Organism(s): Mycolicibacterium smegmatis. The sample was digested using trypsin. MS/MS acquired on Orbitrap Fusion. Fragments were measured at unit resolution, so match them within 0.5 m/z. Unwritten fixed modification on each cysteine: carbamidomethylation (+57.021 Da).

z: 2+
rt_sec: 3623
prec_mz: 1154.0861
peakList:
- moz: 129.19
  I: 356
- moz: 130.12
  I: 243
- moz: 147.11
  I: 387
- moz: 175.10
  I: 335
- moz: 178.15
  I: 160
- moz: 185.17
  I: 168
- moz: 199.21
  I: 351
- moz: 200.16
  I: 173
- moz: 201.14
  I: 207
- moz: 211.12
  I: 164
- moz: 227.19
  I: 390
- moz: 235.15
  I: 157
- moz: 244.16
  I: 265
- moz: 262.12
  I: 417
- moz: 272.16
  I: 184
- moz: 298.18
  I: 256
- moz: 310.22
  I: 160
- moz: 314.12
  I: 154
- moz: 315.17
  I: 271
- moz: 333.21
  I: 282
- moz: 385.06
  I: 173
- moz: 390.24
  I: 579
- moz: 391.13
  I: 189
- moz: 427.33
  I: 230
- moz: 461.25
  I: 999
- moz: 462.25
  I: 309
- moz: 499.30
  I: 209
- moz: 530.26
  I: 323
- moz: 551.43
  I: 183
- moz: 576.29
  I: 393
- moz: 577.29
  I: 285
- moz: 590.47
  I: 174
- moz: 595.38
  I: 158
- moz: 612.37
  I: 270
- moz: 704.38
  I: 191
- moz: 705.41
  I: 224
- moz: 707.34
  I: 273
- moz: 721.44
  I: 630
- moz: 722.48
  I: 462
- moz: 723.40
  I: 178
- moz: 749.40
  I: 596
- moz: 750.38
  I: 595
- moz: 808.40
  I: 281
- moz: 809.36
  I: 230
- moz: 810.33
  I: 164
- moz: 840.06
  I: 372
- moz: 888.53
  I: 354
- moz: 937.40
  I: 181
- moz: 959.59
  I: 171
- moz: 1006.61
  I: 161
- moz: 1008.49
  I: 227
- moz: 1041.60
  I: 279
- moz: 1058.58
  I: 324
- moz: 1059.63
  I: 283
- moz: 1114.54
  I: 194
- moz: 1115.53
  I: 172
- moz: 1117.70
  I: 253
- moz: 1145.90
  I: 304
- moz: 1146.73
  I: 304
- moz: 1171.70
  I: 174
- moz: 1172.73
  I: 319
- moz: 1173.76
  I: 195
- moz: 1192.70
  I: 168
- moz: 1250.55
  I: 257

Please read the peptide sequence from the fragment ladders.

Precursor record: m/z 1154.0861 | charge 2+ | neutral mass 2306.158 Da.

Here is the y series, read from the C-terminus and starting from water plus a proton (19.018):
y1 147.11: +128.09 = K/Q
y2 262.12: +115.01 = D
y3 333.21: +71.09 = A
y4 390.24: +57.03 = G
y5 461.25: +71.01 = A
y6 576.29: +115.04 = D
y7 707.34: +131.05 = M
y8 808.40: +101.06 = T
y9 937.40: +129.00 = E
y10 1008.49: +71.09 = A
Step from the final y ion to the whole peptide (MH+): 1298.67 = a stretch of undetermined residues

Reading the b ions from the N-terminus, with a proton (1.007) as the start:
b2 227.19: +226.18 = a gap consistent with E + P, or L/I + L/I
b3 298.18: +70.99 = A
b4 427.33: +129.15 = E
b6 612.37: +185.04 = a gap consistent with A + N, or G + K/Q
b7 749.40: +137.03 = H
b9 959.59: +210.19 = a gap consistent with L/I + P
b10 1058.58: +98.99 = V
b11 1171.70: +113.12 = L/I

Joining the ladders at b 1171.70 and y 1008.49: 127.98 = K/Q

These steps get as far as (226.18 Da)AE(185.04 Da)H(210.19 Da)VL(K/Q)AETMDAGAD(K/Q), leaving the gaps open. Mass does not tell L from I, so L stands for either.

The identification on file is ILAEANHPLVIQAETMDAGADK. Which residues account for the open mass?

IL accounts for the 226.18 gap (calc. 226.168).
AN accounts for the 185.04 gap (calc. 185.080).
PL accounts for the 210.19 gap (calc. 210.137).
Calculated mass 2306.158 Da; observed 2306.158 Da.

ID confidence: firm
Peak identities:
129.19	y1-H2O
147.11	y1
199.21	a2
227.19	b2
244.16	y2-H2O
262.12	y2
298.18	b3
315.17	y3-H2O
333.21	y3
390.24	y4
391.13	y4 M+1
427.33	b4
461.25	y5
462.25	y5 M+1
576.29	y6
595.38	b6-NH3
612.37	b6
707.34	y7
721.44	a7
749.40	b7
808.40	y8
937.40	y9
959.59	b9
1008.49	y10
1041.60	b10-NH3
1058.58	b10
1145.90	precursor-NH3²⁺
1171.70	b11